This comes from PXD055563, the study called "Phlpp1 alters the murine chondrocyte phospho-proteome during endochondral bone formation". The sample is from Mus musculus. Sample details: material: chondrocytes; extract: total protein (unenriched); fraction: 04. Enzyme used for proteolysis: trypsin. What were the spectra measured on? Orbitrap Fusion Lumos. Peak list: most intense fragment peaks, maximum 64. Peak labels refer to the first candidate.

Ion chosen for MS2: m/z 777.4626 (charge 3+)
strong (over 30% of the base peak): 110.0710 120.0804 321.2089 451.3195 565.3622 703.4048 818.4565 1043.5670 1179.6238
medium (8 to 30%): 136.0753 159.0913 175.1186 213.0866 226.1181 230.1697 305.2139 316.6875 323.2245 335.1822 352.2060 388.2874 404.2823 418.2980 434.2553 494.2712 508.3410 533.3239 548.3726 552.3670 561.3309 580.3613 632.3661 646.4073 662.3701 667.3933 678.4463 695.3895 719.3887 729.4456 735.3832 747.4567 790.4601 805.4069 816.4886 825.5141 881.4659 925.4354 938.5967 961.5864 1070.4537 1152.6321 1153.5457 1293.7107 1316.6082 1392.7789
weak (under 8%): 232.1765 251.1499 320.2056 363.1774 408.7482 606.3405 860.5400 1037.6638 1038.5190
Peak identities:
451.32  y1 +K[TMTpro]
508.34  y2 +G
565.36  y3 +G
678.45  y4 +L
825.51  y5 +F
938.60  y6 +L
1037.66  y7 +V
418.30  b1 +[TMTpro]-I
662.37  b3 +ED
719.39  b4 +G
818.46  b5 +V
1043.57  b7 +PQ
1293.71  b9 +HL
1392.78  b10 +V
790.46  a5
363.18  int(PQH)
110.07  Imm-H
120.08  Imm-F
305.21  tag ion
Interpretation: [TMTpro]-IEDGVPQHLVLFLGGK[TMTpro]
Match probability: 0.98
Lower-ranked matches: none
Explained intensity: 44% | Backbone bonds with an ion: 12 of 15 | Source protein: Collagen alpha-3(VI) chain (Col6a3, E9PWQ3) | Location: 1533-1548 | Organism: Mus musculus | Order not shown by the fragments: E2-D3, P6-Q7, H8-L9